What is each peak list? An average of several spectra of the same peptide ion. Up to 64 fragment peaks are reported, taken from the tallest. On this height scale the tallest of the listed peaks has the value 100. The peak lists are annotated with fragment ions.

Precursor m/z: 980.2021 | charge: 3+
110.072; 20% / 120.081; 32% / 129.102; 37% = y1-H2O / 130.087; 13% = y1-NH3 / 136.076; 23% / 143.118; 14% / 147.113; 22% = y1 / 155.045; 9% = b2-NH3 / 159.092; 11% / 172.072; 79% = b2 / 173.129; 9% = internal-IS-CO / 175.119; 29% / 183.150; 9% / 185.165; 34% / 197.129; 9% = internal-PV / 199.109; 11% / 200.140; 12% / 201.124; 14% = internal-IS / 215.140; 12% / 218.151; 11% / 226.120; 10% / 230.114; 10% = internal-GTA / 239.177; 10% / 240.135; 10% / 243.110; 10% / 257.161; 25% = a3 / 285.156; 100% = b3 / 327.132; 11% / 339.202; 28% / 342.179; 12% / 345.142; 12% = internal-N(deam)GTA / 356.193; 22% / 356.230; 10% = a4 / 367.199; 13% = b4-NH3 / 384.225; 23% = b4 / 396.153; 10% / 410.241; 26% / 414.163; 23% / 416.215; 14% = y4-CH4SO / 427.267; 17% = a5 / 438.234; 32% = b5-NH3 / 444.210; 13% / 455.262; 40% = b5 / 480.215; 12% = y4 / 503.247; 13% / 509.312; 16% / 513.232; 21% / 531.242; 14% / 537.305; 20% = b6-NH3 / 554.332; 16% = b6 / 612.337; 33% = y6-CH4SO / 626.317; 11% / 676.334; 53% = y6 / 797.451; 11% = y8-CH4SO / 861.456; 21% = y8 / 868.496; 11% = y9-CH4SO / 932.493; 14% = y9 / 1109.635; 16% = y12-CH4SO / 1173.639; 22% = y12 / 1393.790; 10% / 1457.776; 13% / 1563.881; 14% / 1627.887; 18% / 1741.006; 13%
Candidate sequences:
#1 GNLVAVISN(deam)GTAVLGLGN(deam)IGALAGKPVM(ox)EGK	good, 90%
Mods: deamidation on N9, deamidation on N18 and oxidation on M28; Calculated mass: 2937.5845 Da; Cleavages seen: 11 of 30; Protein match: NADP-dependent malic enzyme (maeB, P76558); Residues: 64-94; Organism: Escherichia coli

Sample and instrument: The sample was prepared from Escherichia coli. The spectra were recorded with HCD fragmentation.